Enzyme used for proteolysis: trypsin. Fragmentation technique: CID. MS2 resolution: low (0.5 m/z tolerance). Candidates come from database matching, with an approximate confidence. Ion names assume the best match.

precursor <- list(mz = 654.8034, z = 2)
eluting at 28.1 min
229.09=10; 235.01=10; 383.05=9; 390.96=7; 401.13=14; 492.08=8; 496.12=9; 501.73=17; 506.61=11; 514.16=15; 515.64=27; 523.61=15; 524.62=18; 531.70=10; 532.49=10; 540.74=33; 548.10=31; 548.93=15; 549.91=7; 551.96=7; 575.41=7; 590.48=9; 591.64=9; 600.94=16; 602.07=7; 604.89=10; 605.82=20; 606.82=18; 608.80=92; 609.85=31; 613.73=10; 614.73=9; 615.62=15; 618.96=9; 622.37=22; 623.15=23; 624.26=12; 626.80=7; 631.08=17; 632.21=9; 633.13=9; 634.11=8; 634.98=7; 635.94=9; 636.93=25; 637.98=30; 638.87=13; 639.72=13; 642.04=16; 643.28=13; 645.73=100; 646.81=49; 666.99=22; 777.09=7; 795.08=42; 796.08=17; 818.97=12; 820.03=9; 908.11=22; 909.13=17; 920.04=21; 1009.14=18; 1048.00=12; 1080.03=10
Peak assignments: 551.96 y4; 666.99 y5 +D; 795.08 y6 +Q; 908.11 y7 +L; 1009.14 y8 +T; 540.74 y9 2+ +A; 514.16 b5; 642.04 b6 +Q; 777.09 y6-H2O; 383.05 b4-H2O; 496.12 b5-H2O or y8-H2O 2+; 645.73 precursor-H2O 2+; 796.08 y6 13C; 909.13 y7 13C
Peptide candidates:
* LDATLQDM[+15.9949]EEK	0.99
Modified residues: oxidation on M8; Formula: C53H89N13O23S; Explained intensity: 29%; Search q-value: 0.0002; Precursor neutral mass: 1307.592 Da; Order taken from the database: L1-D2, M8-K11